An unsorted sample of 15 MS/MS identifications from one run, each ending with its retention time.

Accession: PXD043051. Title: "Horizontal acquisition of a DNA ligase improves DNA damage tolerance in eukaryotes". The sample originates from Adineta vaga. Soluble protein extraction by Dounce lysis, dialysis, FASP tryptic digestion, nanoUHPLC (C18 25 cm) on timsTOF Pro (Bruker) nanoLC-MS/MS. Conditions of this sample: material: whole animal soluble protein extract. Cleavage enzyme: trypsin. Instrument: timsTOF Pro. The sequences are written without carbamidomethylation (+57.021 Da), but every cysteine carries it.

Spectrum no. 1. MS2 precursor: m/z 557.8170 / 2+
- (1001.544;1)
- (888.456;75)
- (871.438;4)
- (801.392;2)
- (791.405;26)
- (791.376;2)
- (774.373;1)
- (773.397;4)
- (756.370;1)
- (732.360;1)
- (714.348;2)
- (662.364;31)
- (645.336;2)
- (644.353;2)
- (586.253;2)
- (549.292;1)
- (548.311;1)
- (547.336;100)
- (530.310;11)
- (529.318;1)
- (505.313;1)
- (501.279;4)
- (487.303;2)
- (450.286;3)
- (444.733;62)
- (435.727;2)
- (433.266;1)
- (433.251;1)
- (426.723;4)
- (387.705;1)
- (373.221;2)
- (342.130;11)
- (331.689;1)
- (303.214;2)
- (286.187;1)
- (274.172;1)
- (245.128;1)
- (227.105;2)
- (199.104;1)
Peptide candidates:
* LLPEDPFKR (prob. 0.99)
Assigned peaks: 227.105 int(PE); 245.128 int(PF); 274.172 y4++; 286.187 y2-NH3; 303.214 y2; 331.689 y5++; 342.130 int(PED); 433.251 y3-NH3; 435.727 y7-H2O++; 444.733 y7++; 450.286 y3; 501.279 y8++; 530.310 y4-NH3; 547.336 y4; 586.253 int(PEDPF); 644.353 y5-H2O; 645.336 y5-NH3; 662.364 y5; 714.348 int(PEDPFK); 773.397 y6-H2O; 774.373 y6-NH3; 791.405 y6; 871.438 y7-NH3; 888.456 y7; 1001.544 y8
RT (min): 41.2

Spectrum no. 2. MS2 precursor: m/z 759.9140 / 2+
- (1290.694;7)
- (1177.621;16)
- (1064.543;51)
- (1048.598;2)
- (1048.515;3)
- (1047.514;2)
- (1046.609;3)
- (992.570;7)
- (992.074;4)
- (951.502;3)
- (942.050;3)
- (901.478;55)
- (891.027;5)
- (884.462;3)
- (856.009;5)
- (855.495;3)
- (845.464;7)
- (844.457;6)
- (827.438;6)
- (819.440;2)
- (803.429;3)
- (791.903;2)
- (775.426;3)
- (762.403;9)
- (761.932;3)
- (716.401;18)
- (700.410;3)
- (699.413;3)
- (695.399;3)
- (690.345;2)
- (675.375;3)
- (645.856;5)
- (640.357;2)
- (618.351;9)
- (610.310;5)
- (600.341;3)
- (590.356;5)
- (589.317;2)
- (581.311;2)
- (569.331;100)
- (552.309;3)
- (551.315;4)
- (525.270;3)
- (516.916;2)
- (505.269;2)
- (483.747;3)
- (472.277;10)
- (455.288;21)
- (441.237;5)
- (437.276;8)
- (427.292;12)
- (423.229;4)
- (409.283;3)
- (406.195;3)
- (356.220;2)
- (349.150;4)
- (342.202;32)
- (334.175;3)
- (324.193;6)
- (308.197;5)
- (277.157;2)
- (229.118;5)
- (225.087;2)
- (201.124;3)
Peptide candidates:
* EVLLYGQFPPIDK (prob. 0.99)
Assigned peaks: 201.124 a2; 229.118 b2; 277.157 int(LY); 308.197 int(PPI); 324.193 b3-H2O; 334.175 int(LYG); 342.202 b3; 349.150 int(YGQ); 427.292 a4; 437.276 b4-H2O; 455.288 b4; 472.277 y4; 551.315 y5-H2O; 552.309 y5-NH3; 569.331 y5; 589.317 y10++; 590.356 a5; 600.341 b5-H2O; 618.351 b5; 645.856 y11++; 675.375 b6; 695.399 y12++; 716.401 y6; 803.429 b7; 827.438 y7-NH3; 844.457 y7; 884.462 y8-NH3; 901.478 y8; 1047.514 y9-NH3; 1048.515 y9-NH3 isotope; 1064.543 y9; 1177.621 y10; 1290.694 y11
RT (min): 73.0

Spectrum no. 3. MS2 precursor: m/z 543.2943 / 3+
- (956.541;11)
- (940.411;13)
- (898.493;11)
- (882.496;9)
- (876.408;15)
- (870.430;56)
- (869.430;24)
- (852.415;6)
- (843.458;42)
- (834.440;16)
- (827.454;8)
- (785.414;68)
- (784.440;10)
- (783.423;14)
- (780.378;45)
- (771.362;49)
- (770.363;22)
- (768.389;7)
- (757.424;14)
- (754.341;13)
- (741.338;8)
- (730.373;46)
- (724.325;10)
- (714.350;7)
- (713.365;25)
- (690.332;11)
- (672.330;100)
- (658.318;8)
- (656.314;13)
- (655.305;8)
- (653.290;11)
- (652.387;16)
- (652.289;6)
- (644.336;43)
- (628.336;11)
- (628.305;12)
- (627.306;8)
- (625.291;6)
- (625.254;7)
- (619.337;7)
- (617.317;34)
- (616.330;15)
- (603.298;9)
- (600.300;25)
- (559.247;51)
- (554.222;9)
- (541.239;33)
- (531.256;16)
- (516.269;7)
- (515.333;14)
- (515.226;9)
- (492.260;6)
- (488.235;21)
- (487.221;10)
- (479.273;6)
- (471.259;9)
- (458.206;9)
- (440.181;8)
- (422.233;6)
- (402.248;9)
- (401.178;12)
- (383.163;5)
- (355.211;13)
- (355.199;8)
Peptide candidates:
* REDGTLIINKDEPK (prob. 0.99)
Assigned peaks: 355.199 y3-H2O; 383.163 b3-H2O; 401.178 b3; 422.233 y7++; 471.259 int(INKD); 488.235 y4; 531.256 a5; 541.239 b5-H2O; 559.247 b5; 616.330 y5; 619.337 b11-H2O++; 628.336 b11++; 644.336 a6; 655.305 b6-NH3; 672.330 b6; 730.373 y6; 757.424 a7; 768.389 b7-NH3; 785.414 b7; 843.458 y7; 898.493 b8; 956.541 y8
RT (min): 21.1

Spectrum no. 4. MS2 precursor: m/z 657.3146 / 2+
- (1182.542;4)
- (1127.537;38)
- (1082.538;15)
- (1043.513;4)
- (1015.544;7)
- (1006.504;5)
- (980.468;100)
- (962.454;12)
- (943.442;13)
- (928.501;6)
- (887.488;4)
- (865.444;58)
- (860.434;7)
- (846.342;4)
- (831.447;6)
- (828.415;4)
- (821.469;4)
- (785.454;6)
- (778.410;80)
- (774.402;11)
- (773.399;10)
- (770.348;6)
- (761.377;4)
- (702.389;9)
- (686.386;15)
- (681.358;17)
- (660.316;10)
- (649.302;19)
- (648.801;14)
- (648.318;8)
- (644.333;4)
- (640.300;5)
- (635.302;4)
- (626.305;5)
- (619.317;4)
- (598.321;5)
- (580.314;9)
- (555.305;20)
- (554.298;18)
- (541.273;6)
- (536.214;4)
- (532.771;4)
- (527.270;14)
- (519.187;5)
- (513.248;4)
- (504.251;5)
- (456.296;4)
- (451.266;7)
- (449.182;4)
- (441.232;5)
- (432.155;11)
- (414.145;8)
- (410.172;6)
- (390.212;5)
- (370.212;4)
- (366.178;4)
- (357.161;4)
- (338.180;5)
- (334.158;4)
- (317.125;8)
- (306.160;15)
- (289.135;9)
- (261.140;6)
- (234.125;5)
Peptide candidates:
* WFDSPTEIYR (prob. 0.99)
Assigned peaks: 306.160 a2; 334.158 b2; 338.180 y2; 441.232 int(PTEI); 449.182 b3; 451.266 y3; 536.214 b4; 580.314 y4; 648.801 prec-NH3++; 649.302 prec-NH3++ isotope; 681.358 y5; 761.377 y6-NH3; 778.410 y6; 865.444 y7; 962.454 y8-H2O; 980.468 y8; 1127.537 y9
RT (min): 59.9

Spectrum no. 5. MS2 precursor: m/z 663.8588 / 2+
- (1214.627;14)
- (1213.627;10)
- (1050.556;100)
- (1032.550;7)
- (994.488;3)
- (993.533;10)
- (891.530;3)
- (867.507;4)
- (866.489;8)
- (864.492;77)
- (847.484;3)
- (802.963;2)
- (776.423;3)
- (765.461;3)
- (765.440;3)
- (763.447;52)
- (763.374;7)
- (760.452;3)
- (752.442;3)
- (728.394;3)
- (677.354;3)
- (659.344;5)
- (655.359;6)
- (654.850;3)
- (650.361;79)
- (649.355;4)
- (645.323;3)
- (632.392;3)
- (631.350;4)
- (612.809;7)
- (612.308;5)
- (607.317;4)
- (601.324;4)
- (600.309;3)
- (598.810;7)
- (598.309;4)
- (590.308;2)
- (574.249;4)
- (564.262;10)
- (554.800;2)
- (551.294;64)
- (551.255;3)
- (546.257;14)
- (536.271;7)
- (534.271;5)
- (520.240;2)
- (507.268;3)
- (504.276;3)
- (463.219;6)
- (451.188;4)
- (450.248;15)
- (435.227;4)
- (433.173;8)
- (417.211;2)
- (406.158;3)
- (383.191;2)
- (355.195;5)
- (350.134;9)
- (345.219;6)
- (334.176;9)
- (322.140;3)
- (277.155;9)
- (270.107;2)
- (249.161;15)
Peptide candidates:
* LYGETLVTGFAR (prob. 0.99)
Assigned peaks: 249.161 a2; 277.155 b2; 334.176 b3; 350.134 int(YGE); 435.227 a4; 450.248 y4; 463.219 b4; 534.271 y5-NH3; 536.271 a5; 546.257 b5-H2O; 551.294 y5; 564.262 b5; 598.309 y11-H2O++; 598.810 y11-NH3++; 607.317 y11++; 649.355 a6; 650.361 y6; 654.850 prec-H2O++; 659.344 b6-H2O; 677.354 b6; 763.447 y7; 776.423 b7; 864.492 y8; 993.533 y9; 1032.550 y10-H2O; 1050.556 y10; 1213.627 y11; 1214.627 y11 isotope
RT (min): 61.4

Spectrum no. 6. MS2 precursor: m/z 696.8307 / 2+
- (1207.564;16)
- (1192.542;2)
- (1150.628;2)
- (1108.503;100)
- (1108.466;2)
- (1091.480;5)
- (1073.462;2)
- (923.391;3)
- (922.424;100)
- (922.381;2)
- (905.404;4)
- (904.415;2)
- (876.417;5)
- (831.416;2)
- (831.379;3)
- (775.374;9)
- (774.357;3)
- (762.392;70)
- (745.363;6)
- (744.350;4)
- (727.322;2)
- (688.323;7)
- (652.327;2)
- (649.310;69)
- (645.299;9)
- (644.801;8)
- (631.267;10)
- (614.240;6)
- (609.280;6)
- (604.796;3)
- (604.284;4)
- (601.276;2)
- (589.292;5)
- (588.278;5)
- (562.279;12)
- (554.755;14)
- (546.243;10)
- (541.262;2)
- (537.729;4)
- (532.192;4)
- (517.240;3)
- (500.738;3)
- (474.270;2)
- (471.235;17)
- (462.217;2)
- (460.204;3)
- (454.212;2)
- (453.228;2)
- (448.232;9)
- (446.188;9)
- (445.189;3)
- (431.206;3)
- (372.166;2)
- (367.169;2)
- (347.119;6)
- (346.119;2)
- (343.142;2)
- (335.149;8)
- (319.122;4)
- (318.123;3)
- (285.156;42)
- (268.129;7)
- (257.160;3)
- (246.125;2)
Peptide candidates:
* NAVWCLSNLCR (prob. 0.99)
Assigned peaks: 257.160 a3; 268.129 b3-NH3; 285.156 b3; 318.123 y2-NH3; 319.122 int(WC-CO); 335.149 y2; 347.119 int(WC); 431.206 y3-NH3; 446.188 int(VWC); 448.232 y3; 453.228 b4-H2O; 454.212 b4-NH3; 460.204 int(WCL); 471.235 b4; 546.243 y8-NH3++; 554.755 y8++; 562.279 y4; 604.284 y9++; 614.240 b5-NH3; 631.267 b5; 649.310 y5; 688.323 prec-NH3++; 727.322 b6-NH3; 744.350 b6; 745.363 y6-NH3; 762.392 y6; 831.379 b7; 904.415 y7-H2O; 905.404 y7-NH3; 922.424 y7; 1091.480 y8-NH3; 1108.503 y8; 1207.564 y9
RT (min): 56.9

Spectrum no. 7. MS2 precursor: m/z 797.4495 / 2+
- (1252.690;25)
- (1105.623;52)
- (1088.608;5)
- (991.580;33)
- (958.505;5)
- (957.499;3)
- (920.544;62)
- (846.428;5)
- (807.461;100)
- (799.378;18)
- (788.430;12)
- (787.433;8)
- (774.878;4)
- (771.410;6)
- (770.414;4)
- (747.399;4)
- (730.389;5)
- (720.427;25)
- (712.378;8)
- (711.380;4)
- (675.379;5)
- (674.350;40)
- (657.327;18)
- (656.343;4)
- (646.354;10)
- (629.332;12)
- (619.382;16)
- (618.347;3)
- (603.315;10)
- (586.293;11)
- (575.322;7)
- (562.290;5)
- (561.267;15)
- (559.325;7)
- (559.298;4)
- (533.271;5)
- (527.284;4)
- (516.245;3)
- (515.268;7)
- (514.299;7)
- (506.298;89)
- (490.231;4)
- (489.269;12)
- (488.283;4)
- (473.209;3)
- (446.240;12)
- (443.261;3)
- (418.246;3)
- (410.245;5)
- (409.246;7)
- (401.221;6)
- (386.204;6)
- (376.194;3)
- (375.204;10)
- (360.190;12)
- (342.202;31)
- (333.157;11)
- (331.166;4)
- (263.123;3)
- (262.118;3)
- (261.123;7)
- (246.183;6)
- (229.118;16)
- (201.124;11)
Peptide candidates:
* DILFNAISTLPYVK (prob. 0.99)
Assigned peaks: 201.124 a2; 229.118 b2; 246.183 y2; 261.123 int(PY); 262.118 int(FN); 333.157 int(FNA); 342.202 b3; 360.190 int(PYV); 375.204 int(LFN); 386.204 int(NAIS); 409.246 y3; 446.240 int(LFNA); 488.283 y4-H2O; 489.269 b4; 506.298 y4; 575.322 a5; 586.293 b5-NH3; 603.315 b5; 619.382 y5; 646.354 a6; 656.343 b6-H2O; 657.327 b6-NH3; 674.350 b6; 720.427 y6; 770.414 b7-NH3; 787.433 b7; 807.461 y7; 920.544 y8; 957.499 b9-H2O; 991.580 y9; 1088.608 b10; 1105.623 y10; 1252.690 y11
RT (min): 93.1

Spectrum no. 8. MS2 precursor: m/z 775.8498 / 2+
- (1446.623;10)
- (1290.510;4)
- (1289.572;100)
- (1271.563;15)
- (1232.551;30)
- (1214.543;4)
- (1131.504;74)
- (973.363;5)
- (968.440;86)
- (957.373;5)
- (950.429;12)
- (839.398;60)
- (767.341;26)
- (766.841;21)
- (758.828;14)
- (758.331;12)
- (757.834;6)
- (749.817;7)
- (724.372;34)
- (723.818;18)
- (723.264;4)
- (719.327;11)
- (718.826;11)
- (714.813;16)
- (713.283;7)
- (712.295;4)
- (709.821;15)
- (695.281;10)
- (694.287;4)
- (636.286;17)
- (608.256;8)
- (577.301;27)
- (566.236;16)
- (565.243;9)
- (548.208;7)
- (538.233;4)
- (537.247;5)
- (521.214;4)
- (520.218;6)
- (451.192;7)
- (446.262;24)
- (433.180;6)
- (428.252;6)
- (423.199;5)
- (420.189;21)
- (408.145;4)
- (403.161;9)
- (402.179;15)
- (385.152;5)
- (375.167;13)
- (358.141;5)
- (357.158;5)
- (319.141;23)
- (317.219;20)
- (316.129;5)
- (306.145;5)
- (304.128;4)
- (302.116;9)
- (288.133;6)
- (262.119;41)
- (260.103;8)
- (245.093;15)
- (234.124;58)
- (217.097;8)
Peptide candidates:
* NFGTYEDFMEGLK (prob. 0.99)
Assigned peaks: 234.124 a2; 245.093 b2-NH3; 262.119 b2; 288.133 int(FGT-H2O); 302.116 b3-NH3; 306.145 int(FGT); 317.219 y3; 319.141 b3; 402.179 b4-H2O; 403.161 b4-NH3; 420.189 b4; 428.252 y4-H2O; 446.262 y4; 565.243 b5-H2O; 577.301 y5; 636.286 y11-H2O++; 694.287 b6-H2O; 709.821 y12-H2O++; 712.295 b6; 718.826 y12++; 719.327 y12++ isotope; 724.372 y6; 766.841 prec-H2O++; 767.341 prec-NH3++; 839.398 y7; 950.429 y8-H2O; 957.373 b8-NH3; 968.440 y8; 1131.504 y9; 1214.543 y10-H2O; 1232.551 y10; 1271.563 y11-H2O; 1289.572 y11
RT (min): 73.9

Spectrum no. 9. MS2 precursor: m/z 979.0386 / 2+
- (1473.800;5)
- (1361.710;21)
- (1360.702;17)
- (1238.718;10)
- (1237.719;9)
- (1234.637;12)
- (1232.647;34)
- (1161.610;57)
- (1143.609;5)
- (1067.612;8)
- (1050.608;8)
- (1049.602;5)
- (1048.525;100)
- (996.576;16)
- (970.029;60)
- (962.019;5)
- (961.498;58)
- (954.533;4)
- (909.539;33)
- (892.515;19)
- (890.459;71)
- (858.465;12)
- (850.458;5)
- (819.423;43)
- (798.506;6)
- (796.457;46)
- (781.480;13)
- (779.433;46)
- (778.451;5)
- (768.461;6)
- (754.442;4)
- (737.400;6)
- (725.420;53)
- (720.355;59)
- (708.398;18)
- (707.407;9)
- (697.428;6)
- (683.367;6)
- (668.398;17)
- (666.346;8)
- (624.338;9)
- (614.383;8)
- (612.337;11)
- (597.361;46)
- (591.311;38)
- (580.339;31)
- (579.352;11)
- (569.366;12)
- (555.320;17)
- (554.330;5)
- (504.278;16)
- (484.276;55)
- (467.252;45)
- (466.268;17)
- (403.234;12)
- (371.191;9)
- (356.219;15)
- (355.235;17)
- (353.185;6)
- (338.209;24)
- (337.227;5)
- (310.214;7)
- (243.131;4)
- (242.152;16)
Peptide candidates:
* QLLELQALSAAVESTGQAK (prob. 0.99)
Assigned peaks: 242.152 b2; 337.227 b3-H2O; 338.209 b3-NH3; 353.185 int(ELQ-H2O); 355.235 b3; 356.219 int(LLE); 371.191 int(ELQ); 403.234 y4; 466.268 b4-H2O; 467.252 b4-NH3; 484.276 b4; 504.278 y5; 569.366 a5; 579.352 b5-H2O; 580.339 b5-NH3; 591.311 y6; 597.361 b5; 697.428 a6; 707.407 b6-H2O; 708.398 b6-NH3; 720.355 y7; 725.420 b6; 737.400 y15++; 768.461 a7; 778.451 b7-H2O; 779.433 b7-NH3; 796.457 b7; 819.423 y8; 858.465 y17++; 890.459 y9; 892.515 b8-NH3; 909.539 b8; 961.498 y10; 970.029 prec-H2O++; 996.576 b9; 1048.525 y11; 1049.602 b10-H2O; 1067.612 b10; 1143.609 y12-H2O; 1161.610 y12; 1232.647 y13; 1237.719 b12; 1238.718 b12 isotope; 1360.702 y14; 1361.710 y14 isotope; 1473.800 y15
RT (min): 80.6

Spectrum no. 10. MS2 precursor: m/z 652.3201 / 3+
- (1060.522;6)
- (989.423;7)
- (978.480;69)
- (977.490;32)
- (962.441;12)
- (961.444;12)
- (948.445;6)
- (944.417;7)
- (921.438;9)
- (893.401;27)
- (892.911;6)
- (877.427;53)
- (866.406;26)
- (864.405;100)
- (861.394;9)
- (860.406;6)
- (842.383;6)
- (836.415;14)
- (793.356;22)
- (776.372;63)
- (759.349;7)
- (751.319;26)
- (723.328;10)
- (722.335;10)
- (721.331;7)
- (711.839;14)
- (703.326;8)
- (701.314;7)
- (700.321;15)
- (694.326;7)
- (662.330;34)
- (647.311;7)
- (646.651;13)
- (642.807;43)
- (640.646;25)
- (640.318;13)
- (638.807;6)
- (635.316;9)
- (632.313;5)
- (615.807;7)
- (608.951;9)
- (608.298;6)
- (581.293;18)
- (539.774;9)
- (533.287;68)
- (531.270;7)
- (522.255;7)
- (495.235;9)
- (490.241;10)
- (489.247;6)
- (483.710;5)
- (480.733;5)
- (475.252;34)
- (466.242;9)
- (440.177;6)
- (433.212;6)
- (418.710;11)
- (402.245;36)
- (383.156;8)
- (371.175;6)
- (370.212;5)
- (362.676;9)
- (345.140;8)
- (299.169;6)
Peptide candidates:
* LDQHPCIITTNEMGAVR (prob. 0.99)
Assigned peaks: 345.140 int(TNE); 371.175 int(PCI); 402.245 y4; 480.733 b8-NH3++; 489.247 b8++; 533.287 y5; 539.774 b9++; 581.293 b10-H2O++; 638.807 b11-NH3++; 646.651 prec-NH3+++; 647.311 b11++; 662.330 y6; 703.326 b12-NH3++; 711.839 b12++; 723.328 a6; 751.319 b6; 759.349 y7-NH3; 776.372 y7; 836.415 a7; 860.406 y8-NH3; 864.405 b7; 877.427 y8; 921.438 y16++; 961.444 y9-NH3; 962.441 y9-NH3 isotope; 977.490 b8; 978.480 y9; 1060.522 b9-H2O
RT (min): 44.4

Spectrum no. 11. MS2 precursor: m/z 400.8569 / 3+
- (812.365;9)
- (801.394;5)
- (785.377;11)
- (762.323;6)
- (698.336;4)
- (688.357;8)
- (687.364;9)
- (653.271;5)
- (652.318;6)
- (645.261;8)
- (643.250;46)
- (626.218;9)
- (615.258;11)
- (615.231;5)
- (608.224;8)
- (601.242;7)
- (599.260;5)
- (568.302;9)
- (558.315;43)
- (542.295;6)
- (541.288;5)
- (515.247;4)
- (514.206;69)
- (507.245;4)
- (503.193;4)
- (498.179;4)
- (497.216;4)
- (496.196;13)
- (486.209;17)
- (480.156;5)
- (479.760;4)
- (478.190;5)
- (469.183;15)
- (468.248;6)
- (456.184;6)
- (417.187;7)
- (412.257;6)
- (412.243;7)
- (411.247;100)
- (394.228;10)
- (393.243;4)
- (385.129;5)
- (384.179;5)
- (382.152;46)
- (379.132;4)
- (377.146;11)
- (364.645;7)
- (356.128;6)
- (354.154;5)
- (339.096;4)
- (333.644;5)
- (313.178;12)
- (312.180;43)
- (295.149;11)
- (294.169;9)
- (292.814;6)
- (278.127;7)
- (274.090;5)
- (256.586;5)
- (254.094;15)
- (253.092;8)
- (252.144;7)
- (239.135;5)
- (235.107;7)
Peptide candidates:
* HDFNEFVHR (prob. 0.99)
Assigned peaks: 253.092 b2; 294.169 y2-H2O; 295.149 y2-NH3; 312.180 y2; 377.146 int(DFN); 382.152 b3-H2O; 411.247 y3; 486.209 a4; 496.196 b4-H2O; 514.206 b4; 541.288 y4-NH3; 558.315 y4; 615.258 a5; 626.218 b5-NH3; 643.250 b5; 687.364 y5; 801.394 y6
RT (min): 24.7

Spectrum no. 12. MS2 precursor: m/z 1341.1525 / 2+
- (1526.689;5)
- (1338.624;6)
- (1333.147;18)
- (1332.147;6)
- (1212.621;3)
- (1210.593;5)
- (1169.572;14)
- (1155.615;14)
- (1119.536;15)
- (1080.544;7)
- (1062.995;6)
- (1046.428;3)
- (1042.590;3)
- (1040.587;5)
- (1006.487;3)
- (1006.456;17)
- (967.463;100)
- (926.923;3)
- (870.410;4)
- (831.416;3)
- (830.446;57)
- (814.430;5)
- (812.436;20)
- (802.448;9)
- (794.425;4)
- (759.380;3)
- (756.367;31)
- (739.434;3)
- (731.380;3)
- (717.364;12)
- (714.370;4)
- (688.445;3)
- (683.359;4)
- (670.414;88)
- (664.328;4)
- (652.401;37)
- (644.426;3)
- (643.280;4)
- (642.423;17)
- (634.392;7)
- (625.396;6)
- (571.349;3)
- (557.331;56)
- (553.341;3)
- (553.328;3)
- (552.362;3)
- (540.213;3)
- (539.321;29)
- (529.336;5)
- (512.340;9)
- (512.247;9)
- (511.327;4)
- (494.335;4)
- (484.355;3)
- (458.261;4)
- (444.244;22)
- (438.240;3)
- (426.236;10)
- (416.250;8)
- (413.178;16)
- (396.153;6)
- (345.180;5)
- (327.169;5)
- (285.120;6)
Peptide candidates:
* GTSVVLICPLDGMEEIPNPFVQHE (prob. 0.99)
Assigned peaks: 285.120 y2; 327.169 b4-H2O; 345.180 b4; 396.153 y3-NH3; 413.178 y3; 416.250 a5; 426.236 b5-H2O; 444.244 b5; 512.247 y4; 529.336 a6; 539.321 b6-H2O; 557.331 b6; 642.423 a7; 643.280 int(PLDGME); 652.401 b7-H2O; 670.414 b7; 756.367 y6; 802.448 a8; 812.436 b8-H2O; 830.446 b8; 870.410 y7; 967.463 y8; 1006.456 y17++; 1040.587 b10; 1062.995 y18++; 1080.544 y9; 1119.536 y19++; 1155.615 b11; 1212.621 b12; 1332.147 prec-H2O++; 1338.624 y11; 1526.689 y13
RT (min): 96.2

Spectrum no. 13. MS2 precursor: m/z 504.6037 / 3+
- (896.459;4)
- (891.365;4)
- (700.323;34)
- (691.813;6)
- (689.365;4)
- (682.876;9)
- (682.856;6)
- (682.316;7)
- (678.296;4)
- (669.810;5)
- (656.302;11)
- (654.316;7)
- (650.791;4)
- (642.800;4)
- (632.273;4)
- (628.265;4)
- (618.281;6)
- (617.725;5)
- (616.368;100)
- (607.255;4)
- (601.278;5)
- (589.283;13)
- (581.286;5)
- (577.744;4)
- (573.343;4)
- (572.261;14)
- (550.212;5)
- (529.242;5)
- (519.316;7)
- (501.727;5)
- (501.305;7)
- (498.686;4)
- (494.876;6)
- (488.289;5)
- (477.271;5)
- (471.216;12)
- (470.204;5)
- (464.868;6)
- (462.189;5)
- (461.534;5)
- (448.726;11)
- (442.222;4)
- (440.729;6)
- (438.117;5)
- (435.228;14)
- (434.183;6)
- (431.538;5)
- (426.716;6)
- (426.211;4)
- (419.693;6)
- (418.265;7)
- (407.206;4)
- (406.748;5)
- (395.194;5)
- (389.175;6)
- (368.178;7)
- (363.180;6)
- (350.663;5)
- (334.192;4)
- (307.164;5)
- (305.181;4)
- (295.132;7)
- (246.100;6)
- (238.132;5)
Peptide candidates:
* FWHTQPVPTIGTK (prob. 0.99)
Assigned peaks: 305.181 y3; 350.663 b5++; 406.748 y8++; 418.265 y4; 448.726 b7++; 471.216 b3; 501.305 y5-H2O; 519.316 y5; 572.261 b4; 616.368 y6; 682.316 b5-H2O; 682.876 y12++; 700.323 b5; 896.459 b7
RT (min): 42.0

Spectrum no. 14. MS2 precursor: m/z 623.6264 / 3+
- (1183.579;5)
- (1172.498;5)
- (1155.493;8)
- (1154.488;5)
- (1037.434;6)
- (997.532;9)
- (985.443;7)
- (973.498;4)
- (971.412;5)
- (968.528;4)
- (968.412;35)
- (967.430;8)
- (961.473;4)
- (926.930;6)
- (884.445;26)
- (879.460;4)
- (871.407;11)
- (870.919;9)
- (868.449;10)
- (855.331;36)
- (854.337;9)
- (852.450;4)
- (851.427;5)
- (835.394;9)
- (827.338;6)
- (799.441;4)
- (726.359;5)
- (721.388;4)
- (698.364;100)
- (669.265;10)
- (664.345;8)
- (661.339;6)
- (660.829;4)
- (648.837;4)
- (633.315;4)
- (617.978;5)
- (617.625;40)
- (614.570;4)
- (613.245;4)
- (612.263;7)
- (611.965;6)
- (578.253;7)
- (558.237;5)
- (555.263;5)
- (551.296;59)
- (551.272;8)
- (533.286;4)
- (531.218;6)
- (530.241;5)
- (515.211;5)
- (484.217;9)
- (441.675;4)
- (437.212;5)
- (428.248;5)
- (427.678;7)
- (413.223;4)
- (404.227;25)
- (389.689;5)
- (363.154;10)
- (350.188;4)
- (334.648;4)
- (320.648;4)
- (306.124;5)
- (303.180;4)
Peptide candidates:
* QADSFHGELWFFTQR (prob. 0.99)
Assigned peaks: 303.180 y2; 334.648 b6-H2O++; 363.154 b7-H2O++; 404.227 y3; 427.678 b8-H2O++; 484.217 b9-H2O++; 531.218 b5-H2O; 533.286 y4-H2O; 551.296 y4; 617.625 prec-H2O+++; 660.829 y10++; 669.265 b6-NH3; 698.364 y5; 835.394 y13++; 854.337 b8-H2O; 855.331 b8-NH3; 870.919 y14++; 884.445 y6; 967.430 b9-H2O; 968.412 b9-NH3; 985.443 b9; 997.532 y7; 1154.488 b10-NH3
RT (min): 73.4

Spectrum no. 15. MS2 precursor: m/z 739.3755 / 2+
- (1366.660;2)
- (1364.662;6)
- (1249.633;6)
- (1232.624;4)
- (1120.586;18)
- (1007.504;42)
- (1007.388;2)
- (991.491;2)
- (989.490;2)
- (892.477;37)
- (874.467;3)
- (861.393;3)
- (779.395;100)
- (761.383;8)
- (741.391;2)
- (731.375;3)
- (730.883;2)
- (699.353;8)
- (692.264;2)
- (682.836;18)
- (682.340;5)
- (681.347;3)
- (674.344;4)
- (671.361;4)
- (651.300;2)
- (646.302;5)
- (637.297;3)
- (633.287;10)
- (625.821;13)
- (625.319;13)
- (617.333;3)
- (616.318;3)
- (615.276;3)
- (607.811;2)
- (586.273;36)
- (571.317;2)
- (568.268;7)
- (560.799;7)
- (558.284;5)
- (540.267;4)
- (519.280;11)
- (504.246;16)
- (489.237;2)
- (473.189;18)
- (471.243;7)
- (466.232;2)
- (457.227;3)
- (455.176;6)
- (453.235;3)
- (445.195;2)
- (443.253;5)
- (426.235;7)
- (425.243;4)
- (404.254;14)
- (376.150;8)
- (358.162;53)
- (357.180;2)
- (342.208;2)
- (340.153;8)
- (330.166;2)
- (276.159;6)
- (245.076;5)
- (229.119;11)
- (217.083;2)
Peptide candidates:
* IDEIDLPYDKEK (prob. 0.99)
Assigned peaks: 217.083 int(DE-CO); 229.119 b2; 245.076 int(DE); 276.159 y2; 330.166 a3; 340.153 b3-H2O; 358.162 b3; 376.150 int(PYD); 404.254 y3; 443.253 a4; 453.235 b4-H2O; 471.243 b4; 473.189 int(DEID); 489.237 int(DLPY); 504.246 int(PYDK); 519.280 y4; 560.799 y9++; 568.268 b5-H2O; 586.273 b5; 616.318 y10-H2O++; 625.319 y10++; 625.821 y10++ isotope; 633.287 int(PYDKE); 671.361 a6; 681.347 b6-H2O; 682.340 y5; 682.836 y11++; 699.353 b6; 761.383 y6-H2O; 779.395 y6; 874.467 y7-H2O; 892.477 y7; 989.490 y8-H2O; 1007.504 y8; 1120.586 y9; 1232.624 y10-NH3; 1249.633 y10; 1364.662 y11
RT (min): 43.7